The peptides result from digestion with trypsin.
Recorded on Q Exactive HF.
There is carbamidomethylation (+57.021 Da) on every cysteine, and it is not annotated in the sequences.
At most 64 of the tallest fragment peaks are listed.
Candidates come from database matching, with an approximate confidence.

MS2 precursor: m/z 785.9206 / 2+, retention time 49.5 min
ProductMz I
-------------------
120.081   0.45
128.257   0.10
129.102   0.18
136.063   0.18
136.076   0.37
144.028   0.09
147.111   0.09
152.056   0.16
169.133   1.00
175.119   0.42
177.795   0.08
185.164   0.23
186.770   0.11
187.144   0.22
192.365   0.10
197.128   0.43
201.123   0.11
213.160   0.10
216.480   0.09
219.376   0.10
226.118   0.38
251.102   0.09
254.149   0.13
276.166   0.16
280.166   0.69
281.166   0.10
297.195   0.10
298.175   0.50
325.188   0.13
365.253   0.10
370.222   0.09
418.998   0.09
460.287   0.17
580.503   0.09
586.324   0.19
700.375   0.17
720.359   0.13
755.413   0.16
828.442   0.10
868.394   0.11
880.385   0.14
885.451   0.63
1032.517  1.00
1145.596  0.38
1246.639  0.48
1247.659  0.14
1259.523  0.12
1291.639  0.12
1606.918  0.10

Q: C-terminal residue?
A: That is arginine (R).

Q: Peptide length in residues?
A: 16 residues in total.

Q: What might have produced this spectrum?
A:
* GAPVTIFGQNGGPTVR (secure)

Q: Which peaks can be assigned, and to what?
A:
| m/z | ion |
|---|---|
| 175.119 | y1 |
| 586.324 | y6 |
| 700.375 | y7 |
| 828.442 | y8 |
| 885.451 | y9 |
| 1032.517 | y10 |
| 1145.596 | y11 |
| 1246.639 | y12 |
| 226.118 | b3 |
| 325.188 | b4 |
| 280.166 | int. PVT-H2O |
| 298.175 | int. PVT |
| 120.081 | F immonium |